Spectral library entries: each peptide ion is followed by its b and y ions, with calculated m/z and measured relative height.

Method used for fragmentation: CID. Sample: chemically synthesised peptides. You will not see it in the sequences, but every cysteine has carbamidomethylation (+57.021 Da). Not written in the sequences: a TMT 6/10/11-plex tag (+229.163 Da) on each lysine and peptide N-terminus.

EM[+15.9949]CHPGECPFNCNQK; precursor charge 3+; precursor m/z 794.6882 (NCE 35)
359.213   9 <b1> / 376.276   22 <y1> / 402.173   4 <b4(2+)> / 479.210   9 <b6(2+)> /
504.334   17 <y2> / 506.248   4 <b2> / 543.731   35 <b7(2+)> / 568.790   57 <y7(2+)> /
618.377   35 <y3> / 623.746   61 <b8(2+)> / 648.805   39 <y8(2+)> / 666.279   13 <b3> /
672.273   4 <b9(2+)> / 713.326   13 <y9(2+)> / 741.837   13 <y10(2+)> / 745.807   35 <b10(2+)> /
778.408   43 <y4> / 802.828   13 <b11(2+)> / 803.338   70 <b4> / 858.893   4 <y12(2+)> /
882.844   9 <b12(2+)> / 892.451   43 <y5> / 939.865   13 <b13(2+)> / 1003.894   13 <b14(2+)> /
1039.519   9 <y6> / 1086.455   9 <b7> / 1136.572   100 <y7> / 1246.485   4 <b8> /
1296.603   17 <y8>

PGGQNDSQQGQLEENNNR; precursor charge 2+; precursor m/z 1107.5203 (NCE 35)
384.244   3 <b2> / 441.266   3 <b3> / 517.248   9 <y4> / 569.324   6 <b4> /
646.290   16 <y5> / 683.367   7 <b5> / 775.333   10 <y6> / 798.394   100 <b6> /
885.426   8 <b7> / 888.417   8 <y7> / 915.902   2 <y16(2+)> / 1013.485   15 <b8> /
1016.476   4 <y8> / 1073.497   13 <y9> / 1141.544   10 <b9> / 1198.565   3 <b10> /
1201.556   7 <y10> / 1326.624   11 <b11> / 1329.614   2 <y11> / 1416.646   80 <y12> /
1439.708   11 <b12> / 1531.673   4 <y13> / 1568.750   18 <b13> / 1645.716   3 <y14> /
1697.793   7 <b14> / 1811.836   3 <b15> / 1887.818   2 <y17> / 1925.879   1 <b16>

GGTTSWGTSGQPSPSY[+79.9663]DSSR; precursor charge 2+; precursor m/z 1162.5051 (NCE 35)
344.213   1 <b2> / 349.183   8 <y3> / 445.261   3 <b3> / 464.210   2 <y4> /
546.308   7 <b4> / 602.238   2 <y10(2+)> / 633.341   12 <b5> / 674.264   3 <y12(2+)> /
707.240   2 <y5> / 753.299   2 <y14(2+)> / 794.272   7 <y6> / 819.420   20 <b6> /
846.339   2 <y15(2+)> / 876.441   11 <b7> / 889.854   1 <y16(2+)> / 891.324   35 <y7> /
977.489   26 <b8> / 978.356   12 <y8> / 990.902   7 <y18(2+)> / 1064.521   34 <b9> /
1075.409   100 <y9> / 1121.542   46 <b10> / 1249.601   91 <b11> / 1260.489   16 <y11> /
1346.654   4 <b12> / 1347.521   15 <y12> / 1433.686   25 <b13> / 1448.569   8 <y13> /
1505.590   17 <y14> / 1530.739   3 <b14> / 1617.771   2 <b15> / 1691.670   10 <y15> /
1778.702   2 <y16> / 1860.800   2 <b16> / 1879.749   4 <y17> / 1975.827   14 <b17>

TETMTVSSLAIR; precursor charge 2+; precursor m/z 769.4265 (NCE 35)
288.203   6 <y2> / 331.218   19 <b1> / 359.240   7 <y3> / 423.756   1 <y8(2+)> /
460.260   82 <b2> / 472.324   13 <y4> / 489.276   5 <y9(2+)> / 539.800   4 <y10(2+)> /
559.356   10 <y5> / 561.308   36 <b3> / 604.321   1 <y11(2+)> / 646.388   42 <y6> /
692.349   46 <b4> / 745.457   39 <y7> / 793.396   48 <b5> / 846.504   59 <y8> /
892.465   31 <b6> / 977.545   40 <y9> / 979.497   24 <b7> / 1066.529   31 <b8> /
1078.593   100 <y10> / 1179.613   15 <b9> / 1207.635   41 <y11> / 1250.650   58 <b10> /
1363.734   44 <b11>

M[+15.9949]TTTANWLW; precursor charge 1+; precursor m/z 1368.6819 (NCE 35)
478.253   1 <b2> / 579.301   3 <b3> / 680.349   5 <b4> / 751.386   11 <b5> /
865.429   20 <b6> / 1051.508   56 <b7> / 1164.592   100 <b8>

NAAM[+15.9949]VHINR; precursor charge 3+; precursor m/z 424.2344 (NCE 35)
175.119   25 <y1> / 270.156   88 <y4(2+)> / 289.162   25 <y2> / 319.690   25 <y5(2+)> /
393.208   25 <y6(2+)> / 435.229   25 <b6(2+)> / 486.287   62 <b3> / 491.771   12 <b7(2+)> /
539.305   100 <y4> / 548.792   38 <b8(2+)> / 633.323   38 <b4> / 638.373   25 <y5> /
732.391   38 <b5>

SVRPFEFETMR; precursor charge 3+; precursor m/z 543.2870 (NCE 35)
175.119   16 <y1> / 286.690   30 <b3(2+)> / 306.159   4 <y2> / 317.202   6 <b1> /
342.163   3 <y5(2+)> / 407.207   44 <y3> / 408.750   3 <b5(2+)> / 416.271   10 <b2> /
473.271   25 <b6(2+)> / 528.745   44 <y8(2+)> / 536.250   26 <y4> / 546.806   6 <b7(2+)> /
572.372   5 <b3> / 606.795   4 <y9(2+)> / 611.327   93 <b8(2+)> / 656.329   6 <y10(2+)> /
661.851   100 <b9(2+)> / 683.318   53 <y5> / 727.371   37 <b10(2+)> / 812.361   20 <y6> /
959.429   3 <y7> / 1056.482   23 <y8> / 1322.694   3 <b9>

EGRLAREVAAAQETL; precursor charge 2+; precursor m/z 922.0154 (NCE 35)
359.213   6 <b1> / 416.234   1 <b2> / 490.251   2 <y4> / 521.304   2 <b7(2+)> /
544.291   1 <y10(2+)> / 561.288   3 <y5> / 570.838   5 <b8(2+)> / 572.335   6 <b3> /
579.809   2 <y11(2+)> / 606.357   6 <b9(2+)> / 632.325   3 <y6> / 636.351   2 <y12(2+)> /
641.875   11 <b10(2+)> / 677.394   17 <b11(2+)> / 685.419   5 <b4> / 703.362   3 <y7> /
714.402   2 <y13(2+)> / 741.423   23 <b12(2+)> / 742.913   100 <y14(2+)> / 756.457   5 <b5> /
802.430   3 <y8> / 805.944   77 <b13(2+)> / 856.468   43 <b14(2+)> / 912.558   23 <b6> /
931.473   1 <y9> / 1041.600   2 <b7> / 1087.574   2 <y10> / 1140.669   2 <b8> /
1158.611   7 <y11> / 1211.706   1 <b9> / 1271.695   10 <y12> / 1282.743   2 <b10> /
1353.780   1 <b11> / 1484.818   4 <y14>

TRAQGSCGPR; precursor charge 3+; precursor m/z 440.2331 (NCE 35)
175.119   10 <y1> / 244.163   8 <b2(2+)> / 245.116   5 <y4(2+)> / 272.172   8 <y2> /
279.682   5 <b3(2+)> / 288.632   1 <y5(2+)> / 329.193   29 <y3> / 331.218   3 <b1> /
343.711   6 <b4(2+)> / 372.222   10 <b5(2+)> / 381.172   5 <y7(2+)> / 415.738   8 <b6(2+)> /
416.690   9 <y8(2+)> / 487.319   8 <b2> / 489.224   24 <y4> / 494.741   5 <y9(2+)> /
495.753   20 <b7(2+)> / 524.264   100 <b8(2+)> / 558.356   18 <b3> / 572.790   31 <b9(2+)> /
576.256   14 <y5> / 633.277   32 <y6> / 761.336   5 <y7> / 832.373   5 <y8> /
1047.520   1 <b8>

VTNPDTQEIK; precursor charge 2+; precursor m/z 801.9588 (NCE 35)
329.239   34 <b1> / 376.276   47 <y1> / 430.286   23 <b2> / 489.360   42 <y2> /
530.298   6 <y7(2+)> / 544.329   67 <b3> / 618.402   18 <y3> / 641.382   8 <b4> /
746.461   11 <y4> / 756.409   97 <b5> / 847.509   100 <y5> / 857.457   8 <b6> /
962.536   6 <y6> / 985.515   12 <b7> / 1059.588   85 <y7> / 1114.558   36 <b8> /
1173.631   21 <y8> / 1227.642   26 <b9> / 1274.679   52 <y9>

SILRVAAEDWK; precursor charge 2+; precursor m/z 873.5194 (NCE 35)
376.276   8 <y1> / 430.286   2 <b2> / 543.370   2 <b3> / 562.355   86 <y2> /
592.845   12 <b9(2+)> / 658.880   2 <y9(2+)> / 677.382   8 <y3> / 685.885   2 <b10(2+)> /
699.471   5 <b4> / 715.422   2 <y10(2+)> / 798.540   2 <b5> / 806.425   2 <y4> /
940.614   2 <b7> / 948.499   4 <y6> / 1047.567   5 <y7> / 1069.657   11 <b8> /
1184.684   100 <b9> / 1370.763   4 <b10>

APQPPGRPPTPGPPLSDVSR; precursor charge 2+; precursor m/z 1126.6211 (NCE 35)
361.219   26 <y3> / 398.260   1 <b2> / 476.246   2 <y4> / 526.319   23 <b3> /
563.278   2 <y5> / 611.825   1 <y12(2+)> / 623.371   2 <b4> / 660.351   2 <y13(2+)> /
663.380   1 <b11(2+)> / 676.362   2 <y6> / 738.402   2 <y14(2+)> / 740.417   2 <b13(2+)> /
766.913   5 <y15(2+)> / 773.415   13 <y7> / 777.446   6 <b6> / 815.439   6 <y16(2+)> /
845.486   2 <b15(2+)> / 863.965   30 <y17(2+)> / 870.468   14 <y8> / 889.002   4 <b16(2+)> /
927.489   9 <y9> / 933.547   34 <b7> / 946.515   29 <b17(2+)> / 976.521   51 <y19(2+)> /
996.049   7 <b18(2+)> / 1024.542   25 <y10> / 1030.599   12 <b8> / 1039.565   29 <b19(2+)> /
1222.643   4 <y12> / 1228.700   11 <b10> / 1319.695   67 <y13> / 1382.774   10 <b12> /
1475.797   4 <y14> / 1479.827   16 <b13> / 1532.818   2 <y15> / 1576.880   1 <b14> /
1689.964   2 <b15> / 1726.923   4 <y17> / 1776.996   5 <b16> / 1892.023   100 <b17> /
1952.035   2 <y19> / 1991.091   2 <b18>

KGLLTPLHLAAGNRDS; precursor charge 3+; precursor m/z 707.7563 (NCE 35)
294.218   4 <b1(2+)> / 322.728   8 <b2(2+)> / 345.662   2 <y7(2+)> / 377.178   2 <y3> /
379.270   28 <b3(2+)> / 402.204   2 <y8(2+)> / 435.812   34 <b4(2+)> / 470.733   12 <y9(2+)> /
486.336   39 <b5(2+)> / 491.221   5 <y4> / 527.275   7 <y10(2+)> / 534.863   10 <b6(2+)> /
548.242   23 <y5> / 575.802   21 <y11(2+)> / 587.428   18 <b1> / 591.405   55 <b7(2+)> /
619.279   43 <y6> / 626.326   14 <y12(2+)> / 644.450   12 <b2> / 659.934   68 <b8(2+)> /
682.868   22 <y13(2+)> / 690.317   100 <y7> / 716.476   28 <b9(2+)> / 739.410   5 <y14(2+)> /
751.995   25 <b10(2+)> / 757.534   12 <b3> / 767.920   4 <y15(2+)> / 787.513   22 <b11(2+)> /
803.401   68 <y8> / 816.024   10 <b12(2+)> / 870.618   31 <b4> / 873.046   6 <b13(2+)> /
940.460   30 <y9> / 951.096   6 <b14(2+)> / 971.665   31 <b5> / 1008.610   2 <b15(2+)> /
1053.544   7 <y10> / 1068.718   2 <b6> / 1150.596   27 <y11> / 1181.802   22 <b7> /
1251.644   5 <y12> / 1364.728   2 <y13>

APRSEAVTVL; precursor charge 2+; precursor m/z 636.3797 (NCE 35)
231.170   3 <y2> / 301.207   6 <b1> / 385.722   15 <b5(2+)> / 421.240   7 <b6(2+)> /
470.774   15 <b7(2+)> / 521.298   79 <b8(2+)> / 554.361   3 <b3> / 570.832   100 <b9(2+)> /
770.436   2 <b5> / 841.473   4 <b6> / 940.541   14 <b7> / 971.552   12 <y9> /
1041.589   15 <b8> / 1140.657   2 <b9>